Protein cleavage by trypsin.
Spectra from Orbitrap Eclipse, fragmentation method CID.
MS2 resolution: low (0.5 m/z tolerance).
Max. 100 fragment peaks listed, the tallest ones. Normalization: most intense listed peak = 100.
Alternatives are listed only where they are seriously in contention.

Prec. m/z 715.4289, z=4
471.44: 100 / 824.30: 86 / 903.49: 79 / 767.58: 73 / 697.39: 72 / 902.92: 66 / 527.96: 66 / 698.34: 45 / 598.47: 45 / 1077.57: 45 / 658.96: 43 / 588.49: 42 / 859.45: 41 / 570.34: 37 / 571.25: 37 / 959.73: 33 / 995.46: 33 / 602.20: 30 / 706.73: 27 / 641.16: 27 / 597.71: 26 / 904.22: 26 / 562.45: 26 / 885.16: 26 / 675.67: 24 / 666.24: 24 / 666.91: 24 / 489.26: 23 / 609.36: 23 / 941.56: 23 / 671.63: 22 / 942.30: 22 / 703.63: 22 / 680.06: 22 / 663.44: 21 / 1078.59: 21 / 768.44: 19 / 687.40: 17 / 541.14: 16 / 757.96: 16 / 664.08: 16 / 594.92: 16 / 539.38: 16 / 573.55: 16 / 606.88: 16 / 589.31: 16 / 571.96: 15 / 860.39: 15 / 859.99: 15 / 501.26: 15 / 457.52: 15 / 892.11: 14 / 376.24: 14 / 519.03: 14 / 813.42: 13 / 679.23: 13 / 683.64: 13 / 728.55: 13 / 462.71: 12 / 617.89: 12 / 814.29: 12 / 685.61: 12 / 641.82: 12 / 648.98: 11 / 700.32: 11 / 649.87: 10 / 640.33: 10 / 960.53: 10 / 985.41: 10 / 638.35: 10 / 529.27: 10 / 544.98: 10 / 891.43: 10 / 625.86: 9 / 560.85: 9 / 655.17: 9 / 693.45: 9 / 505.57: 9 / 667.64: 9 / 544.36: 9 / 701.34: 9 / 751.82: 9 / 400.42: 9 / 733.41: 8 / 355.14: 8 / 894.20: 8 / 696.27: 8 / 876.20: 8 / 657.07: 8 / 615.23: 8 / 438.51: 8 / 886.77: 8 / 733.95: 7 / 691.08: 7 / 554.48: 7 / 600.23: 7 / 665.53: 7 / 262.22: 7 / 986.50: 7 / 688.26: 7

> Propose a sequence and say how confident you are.
1. [+229.1629]-AVTSPGQALSAIVK[+229.1629]PLLQNTVHR [0.99]

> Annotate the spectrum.
400.42 -> b2, 501.26 -> b3, 570.34 -> b4-H2O, 588.49 -> b4, 589.31 -> b4 iso1, 606.88 -> b11 2+, 663.44 -> b12 2+, 767.58 -> y11 2+, 824.30 -> y12 2+, 859.45 -> y13 2+, 903.49 -> y14 2+, 941.56 -> b8, 959.73 -> y15 2+, 995.46 -> y16 2+, 1077.57 -> y9, 1078.59 -> y9 iso1

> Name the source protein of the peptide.
ATPase family AAA domain-containing protein 2 (Atad2, Q8CDM1), residues 348 to 370.

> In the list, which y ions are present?
y9, y11, y12, y13, y14, y15 and y16.

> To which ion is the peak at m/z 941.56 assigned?
It is b8 at m/z 941.56: the first 8 residues (AVTSPGQA), charge 1+.